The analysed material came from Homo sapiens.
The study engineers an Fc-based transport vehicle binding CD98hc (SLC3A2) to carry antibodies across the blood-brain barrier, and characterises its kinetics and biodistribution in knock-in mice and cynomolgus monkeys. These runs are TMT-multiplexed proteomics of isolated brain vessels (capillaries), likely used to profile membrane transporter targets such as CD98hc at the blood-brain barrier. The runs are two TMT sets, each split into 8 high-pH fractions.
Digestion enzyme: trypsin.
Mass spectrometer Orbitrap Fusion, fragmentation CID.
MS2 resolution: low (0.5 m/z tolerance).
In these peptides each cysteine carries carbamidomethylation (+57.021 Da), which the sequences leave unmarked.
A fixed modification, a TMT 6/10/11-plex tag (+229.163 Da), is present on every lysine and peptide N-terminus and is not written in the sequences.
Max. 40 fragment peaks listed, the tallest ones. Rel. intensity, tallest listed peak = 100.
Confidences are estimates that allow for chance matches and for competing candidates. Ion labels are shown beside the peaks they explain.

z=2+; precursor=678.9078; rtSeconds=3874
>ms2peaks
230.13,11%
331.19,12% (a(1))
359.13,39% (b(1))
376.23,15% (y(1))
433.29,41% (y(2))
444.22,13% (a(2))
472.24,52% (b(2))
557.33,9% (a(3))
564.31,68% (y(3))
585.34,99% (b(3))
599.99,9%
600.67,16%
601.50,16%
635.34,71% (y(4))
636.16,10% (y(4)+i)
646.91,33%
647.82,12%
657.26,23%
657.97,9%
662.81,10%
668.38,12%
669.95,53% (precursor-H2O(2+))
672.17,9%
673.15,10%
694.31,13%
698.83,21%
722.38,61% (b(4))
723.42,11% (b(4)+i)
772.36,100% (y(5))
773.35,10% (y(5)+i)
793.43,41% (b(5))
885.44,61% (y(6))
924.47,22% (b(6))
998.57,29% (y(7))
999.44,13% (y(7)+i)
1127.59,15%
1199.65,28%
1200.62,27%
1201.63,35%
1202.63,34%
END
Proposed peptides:
#1 EILHAMGK - 99%
PTMs: only the fixed ones
Molecular formula: C55[13C]8H107N13[15N]2O15S
Theoretical neutral mass: 1355.8001 Da
Mass error: +0.7 ppm
Explained intensity: 71%
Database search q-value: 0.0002
Source protein: Amine oxidase [flavin-containing] B (MAOB, P27338)
Species: Homo sapiens
Precursor neutral mass: 1355.801 Da